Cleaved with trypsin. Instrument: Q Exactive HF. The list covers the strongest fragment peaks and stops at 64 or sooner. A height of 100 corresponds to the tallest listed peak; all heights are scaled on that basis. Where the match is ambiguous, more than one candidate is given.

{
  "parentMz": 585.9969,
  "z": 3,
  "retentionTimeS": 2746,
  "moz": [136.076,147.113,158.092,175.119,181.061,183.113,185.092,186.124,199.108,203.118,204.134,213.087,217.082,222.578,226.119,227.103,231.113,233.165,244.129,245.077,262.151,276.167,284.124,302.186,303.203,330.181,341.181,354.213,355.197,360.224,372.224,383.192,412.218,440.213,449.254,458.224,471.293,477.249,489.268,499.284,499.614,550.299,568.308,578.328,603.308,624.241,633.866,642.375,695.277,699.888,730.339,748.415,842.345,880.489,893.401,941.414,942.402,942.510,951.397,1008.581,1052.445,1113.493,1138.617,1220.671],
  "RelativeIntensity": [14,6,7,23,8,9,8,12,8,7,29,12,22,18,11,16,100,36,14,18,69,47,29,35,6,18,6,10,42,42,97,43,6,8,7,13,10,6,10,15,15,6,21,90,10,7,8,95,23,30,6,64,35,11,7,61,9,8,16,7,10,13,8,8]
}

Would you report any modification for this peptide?
No reportable modification.

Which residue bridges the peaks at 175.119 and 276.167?
The peaks are 101.048 apart, matching threonine (T) with residue mass 101.048.

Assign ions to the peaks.
175.12 (y1); 276.17 (y2); 603.31 (y5); 578.33 (y10^2); 642.38 (y11^2); 699.89 (y12^2); 748.42 (y13^2); 158.09 (y1-17); 1138.62 (y10-17); 633.87 (y11-17^2); 341.18 (b6-17^2); 880.49 (b8-18); 233.17 (a2)

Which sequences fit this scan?
IFPDKPVTVRPTETR
How sure: high

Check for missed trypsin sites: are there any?
None were missed.